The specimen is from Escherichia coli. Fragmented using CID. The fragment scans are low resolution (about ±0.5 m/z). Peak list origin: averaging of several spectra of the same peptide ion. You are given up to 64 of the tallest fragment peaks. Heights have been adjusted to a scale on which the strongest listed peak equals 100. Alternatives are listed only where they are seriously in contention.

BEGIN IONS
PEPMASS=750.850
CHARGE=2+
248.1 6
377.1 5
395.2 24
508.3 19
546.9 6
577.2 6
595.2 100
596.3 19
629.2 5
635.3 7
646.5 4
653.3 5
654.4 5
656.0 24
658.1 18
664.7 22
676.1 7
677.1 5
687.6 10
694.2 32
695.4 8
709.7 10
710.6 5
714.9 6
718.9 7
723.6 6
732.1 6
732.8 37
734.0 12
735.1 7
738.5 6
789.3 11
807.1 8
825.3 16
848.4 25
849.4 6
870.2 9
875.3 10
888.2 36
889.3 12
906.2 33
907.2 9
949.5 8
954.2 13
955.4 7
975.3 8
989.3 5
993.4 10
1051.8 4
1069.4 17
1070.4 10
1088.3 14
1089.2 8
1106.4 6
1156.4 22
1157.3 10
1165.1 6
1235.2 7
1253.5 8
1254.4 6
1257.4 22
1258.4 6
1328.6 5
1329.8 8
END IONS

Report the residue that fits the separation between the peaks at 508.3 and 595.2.
Observed 86.9, residue mass 87.0, matched to serine (S).

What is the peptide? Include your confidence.
TAATSDEMVSLM[Oxidation]TK [almost certain, 99%]

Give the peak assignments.
248.1 = y2 +TK, 395.2 = y3 +M[Oxidation], 508.3 = y4 +L, 595.2 = y5 +S, 694.2 = y6 +V, 825.3 = y7 +M, 954.2 = y8 +E, 1069.4 = y9 +D, 1156.4 = y10 +S, 1257.4 = y11 +T, 629.2 = y11^2, 1328.6 = y12 +A, 664.7 = y12^2, 676.1 = b7, 906.2 = b9 +MV, 993.4 = b10 +S, 1106.4 = b11 +L, 1253.5 = b12 +M[Oxidation], 377.1 = y3-18, 577.2 = y5-18, 658.1 = b7-18, 789.3 = b8-18, 888.2 = b9-18, 975.3 = b10-18, 1088.3 = b11-18, 596.3 = y5+i, 889.3 = b9-18+i, 907.2 = b9+i, 1070.4 = y9+i, 1089.2 = b11-18+i, 1157.3 = y10+i, 1254.4 = b12+i, 1258.4 = y11+i

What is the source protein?
Bifunctional polyhydroxybutyrate synthase / ABC transporter periplasmic binding protein (ydcS, P76108), residues 72 to 85.

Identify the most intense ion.
Peak m/z 595.2 -> y5: the last 5 residues (SLMTK), charge 1+.

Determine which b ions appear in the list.
b7, b9, b10, b11 and b12.

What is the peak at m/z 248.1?
Assignment for m/z 248.1: y2, i.e. the last 2 residues (TK), charge 1+.